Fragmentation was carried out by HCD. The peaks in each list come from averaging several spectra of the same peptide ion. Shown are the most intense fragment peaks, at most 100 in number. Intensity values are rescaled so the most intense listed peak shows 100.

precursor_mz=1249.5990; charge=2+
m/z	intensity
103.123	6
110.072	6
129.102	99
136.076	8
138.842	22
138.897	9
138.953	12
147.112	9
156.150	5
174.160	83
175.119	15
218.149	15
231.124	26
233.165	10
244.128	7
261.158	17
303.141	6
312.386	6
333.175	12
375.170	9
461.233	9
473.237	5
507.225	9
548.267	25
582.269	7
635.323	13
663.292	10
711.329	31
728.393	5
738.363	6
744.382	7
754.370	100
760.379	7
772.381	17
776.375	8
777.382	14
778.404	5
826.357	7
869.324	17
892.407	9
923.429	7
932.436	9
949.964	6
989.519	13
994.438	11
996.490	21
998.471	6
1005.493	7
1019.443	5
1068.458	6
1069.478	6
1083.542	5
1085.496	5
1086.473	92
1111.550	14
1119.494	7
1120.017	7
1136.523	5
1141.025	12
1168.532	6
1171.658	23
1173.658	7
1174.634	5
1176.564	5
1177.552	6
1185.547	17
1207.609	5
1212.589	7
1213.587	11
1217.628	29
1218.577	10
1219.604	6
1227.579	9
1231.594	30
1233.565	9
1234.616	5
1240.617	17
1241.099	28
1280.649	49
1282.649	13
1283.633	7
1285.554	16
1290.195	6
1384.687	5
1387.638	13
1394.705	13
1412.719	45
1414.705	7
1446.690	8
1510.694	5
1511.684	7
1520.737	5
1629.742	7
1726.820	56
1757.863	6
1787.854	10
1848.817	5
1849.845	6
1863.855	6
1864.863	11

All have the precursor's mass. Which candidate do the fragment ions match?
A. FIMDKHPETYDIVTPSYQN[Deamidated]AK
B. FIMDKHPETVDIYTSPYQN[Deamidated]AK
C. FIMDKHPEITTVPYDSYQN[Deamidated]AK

It's C: FIMDKHPEITTVPYDSYQN[Deamidated]AK. b and y ions that find a matching peak: 20 for A, 19 for B and 26 for C.

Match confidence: confident, 99%
Peak identities: [(110.072, "imm(H)"), (129.102, "y1-H2O"), (136.076, "imm(Y)"), (147.112, "y1"), (218.149, "y2"), (233.165, "a2"), (244.128, "internal-DK"), (261.158, "b2"), (333.175, "y3"), (375.170, "internal-MDK"), (461.233, "y4"), (507.225, "b4"), (635.323, "b5"), (711.329, "y6"), (744.382, "a6"), (754.370, "b6-H2O"), (772.381, "b6"), (826.357, "y7"), (923.429, "y16-H2O++"), (932.436, "y16++"), (996.490, "y17++"), (998.471, "b8"), (1068.458, "y9-H2O"), (1069.478, "y9-H2O isotope"), (1086.473, "y9"), (1111.550, "b9"), (1119.494, "y19++"), (1141.025, "b19++"), (1168.532, "y10-NH3"), (1176.564, "b20++"), (1185.547, "y10"), (1212.589, "b10"), (1240.617, "prec-H2O++"), (1241.099, "prec-NH3++"), (1387.638, "y12"), (1394.705, "b12-H2O"), (1412.719, "b12"), (1629.742, "y14"), (1726.820, "y15"), (1787.854, "b15"), (1863.855, "y16"), (1864.863, "y16 isotope")]